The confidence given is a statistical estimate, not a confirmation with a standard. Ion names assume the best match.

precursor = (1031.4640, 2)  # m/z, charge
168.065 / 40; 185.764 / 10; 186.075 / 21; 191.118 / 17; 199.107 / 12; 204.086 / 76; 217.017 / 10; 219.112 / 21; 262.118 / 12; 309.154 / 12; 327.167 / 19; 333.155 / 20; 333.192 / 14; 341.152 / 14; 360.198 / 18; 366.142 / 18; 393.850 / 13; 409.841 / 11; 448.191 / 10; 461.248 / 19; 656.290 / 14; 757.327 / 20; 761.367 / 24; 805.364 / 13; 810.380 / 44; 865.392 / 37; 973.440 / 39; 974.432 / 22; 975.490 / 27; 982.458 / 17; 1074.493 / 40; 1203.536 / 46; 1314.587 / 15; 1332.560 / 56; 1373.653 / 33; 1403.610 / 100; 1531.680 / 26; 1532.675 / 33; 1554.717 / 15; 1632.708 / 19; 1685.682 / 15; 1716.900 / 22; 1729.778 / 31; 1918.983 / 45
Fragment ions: 191.118 a2; 199.107 int PT; 219.112 b2; 262.118 int FN; 309.154 int PTQ-18; 327.167 int PTQ; 333.155 b3; 360.198 y3; 461.248 y4; 656.290 int PTQAEE; 757.327 y13-18^2+; 810.380 y7; 865.392 y15^2+; 973.440 y8; 1074.493 y9; 1203.536 y10; 1314.587 y11-18; 1332.560 y11; 1403.610 y12; 1531.680 y13; 1532.675 y13 isotope; 1632.708 y14; 1685.682 b15-17; 1729.778 y15
Best hit: AFNPTQAEETYSM(+31.99)VTANR - fairly high
Formula: C86H132N24O33S
Share of listed intensity explained: 60%
Backbone bonds with an ion: 12 of 17
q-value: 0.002
Precursor neutral mass: 2060.913 Da
Residues the ladder does not order: A1-F2, S12-V14, A16-R18

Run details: Biological source: Nicotiana benthamiana. Experimental condition: material: leaf; treatment: biotin labelling; time: 30 min; extract: streptavidin enrichment of biotinylated proteins. The digest was prepared with trypsin. MS instrument: Q Exactive | fragmentation: HCD.